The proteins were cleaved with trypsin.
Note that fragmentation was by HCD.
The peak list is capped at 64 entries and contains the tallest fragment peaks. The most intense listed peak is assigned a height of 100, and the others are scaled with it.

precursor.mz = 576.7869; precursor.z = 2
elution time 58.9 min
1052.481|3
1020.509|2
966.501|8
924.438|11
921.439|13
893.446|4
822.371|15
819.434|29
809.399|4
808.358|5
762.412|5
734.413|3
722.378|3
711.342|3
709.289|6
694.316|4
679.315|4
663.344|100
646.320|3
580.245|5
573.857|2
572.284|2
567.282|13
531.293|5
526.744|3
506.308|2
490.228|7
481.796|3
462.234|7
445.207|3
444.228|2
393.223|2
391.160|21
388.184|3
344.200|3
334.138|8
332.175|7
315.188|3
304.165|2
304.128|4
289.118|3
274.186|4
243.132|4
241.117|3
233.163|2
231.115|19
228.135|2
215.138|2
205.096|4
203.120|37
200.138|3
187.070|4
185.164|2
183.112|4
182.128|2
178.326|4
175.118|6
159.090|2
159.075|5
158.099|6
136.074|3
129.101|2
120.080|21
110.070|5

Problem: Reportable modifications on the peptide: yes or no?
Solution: Yes. The peptide carries the following: deamidation on N1.

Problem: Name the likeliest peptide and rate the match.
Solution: N(+0.98)AFGVPYEVR (firm, 99%)

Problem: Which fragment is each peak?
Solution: 120.080 -> imm F, 136.074 -> imm Y, 159.075 -> a2, 175.118 -> y1, 187.070 -> b2, 205.096 -> int(FG), 274.186 -> y2, 304.165 -> int(FGV), 332.175 -> y5++, 334.138 -> b3, 391.160 -> b4, 462.234 -> a5, 490.228 -> b5, 646.320 -> y5-NH3, 663.344 -> y5, 762.412 -> y6, 819.434 -> y7, 966.501 -> y8, 1020.509 -> y9-NH3

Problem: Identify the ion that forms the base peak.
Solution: Ion y5 is the peak at m/z 663.344: the last 5 residues (PYEVR), charge 1+.